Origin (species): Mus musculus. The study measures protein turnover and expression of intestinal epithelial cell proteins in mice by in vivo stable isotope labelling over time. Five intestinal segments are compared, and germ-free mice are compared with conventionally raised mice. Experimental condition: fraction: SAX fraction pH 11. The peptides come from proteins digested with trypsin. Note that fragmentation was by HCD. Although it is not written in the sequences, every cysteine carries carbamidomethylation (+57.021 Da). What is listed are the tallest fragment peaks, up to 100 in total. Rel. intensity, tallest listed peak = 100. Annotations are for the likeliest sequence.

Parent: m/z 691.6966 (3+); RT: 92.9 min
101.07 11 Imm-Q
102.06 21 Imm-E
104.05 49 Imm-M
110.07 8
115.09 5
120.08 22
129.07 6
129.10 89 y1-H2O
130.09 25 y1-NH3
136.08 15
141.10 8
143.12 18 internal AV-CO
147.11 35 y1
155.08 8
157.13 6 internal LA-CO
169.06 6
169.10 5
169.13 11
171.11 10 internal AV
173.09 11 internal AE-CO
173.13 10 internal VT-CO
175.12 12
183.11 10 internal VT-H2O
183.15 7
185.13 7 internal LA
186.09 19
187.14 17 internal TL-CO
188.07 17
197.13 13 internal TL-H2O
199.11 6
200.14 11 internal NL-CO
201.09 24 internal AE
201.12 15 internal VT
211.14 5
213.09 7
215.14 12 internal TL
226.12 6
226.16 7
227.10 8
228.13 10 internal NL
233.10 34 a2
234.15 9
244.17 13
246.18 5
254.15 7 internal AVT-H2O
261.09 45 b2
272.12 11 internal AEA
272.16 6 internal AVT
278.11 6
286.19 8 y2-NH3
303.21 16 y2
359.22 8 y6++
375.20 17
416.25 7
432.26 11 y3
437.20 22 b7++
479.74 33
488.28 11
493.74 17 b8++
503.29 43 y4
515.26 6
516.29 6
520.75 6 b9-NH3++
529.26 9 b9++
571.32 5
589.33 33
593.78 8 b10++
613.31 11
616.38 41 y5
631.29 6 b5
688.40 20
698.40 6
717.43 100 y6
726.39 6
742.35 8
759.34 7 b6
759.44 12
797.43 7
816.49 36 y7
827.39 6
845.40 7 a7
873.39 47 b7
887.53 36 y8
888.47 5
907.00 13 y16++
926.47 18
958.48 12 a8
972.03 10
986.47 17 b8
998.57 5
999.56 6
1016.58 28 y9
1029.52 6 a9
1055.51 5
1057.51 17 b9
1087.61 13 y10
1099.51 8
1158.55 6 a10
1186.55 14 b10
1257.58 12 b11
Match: MEVDRQNLAEAVTLAERK [0.99]
Chemical formula: C86H149N27O30S
Calculated mass: 2072.0684 Da
Mass error: -0.2 ppm
Bond coverage: 14 of 17
Protein's organism: Mus musculus
Order taken from the database: M1-E2, V3-R5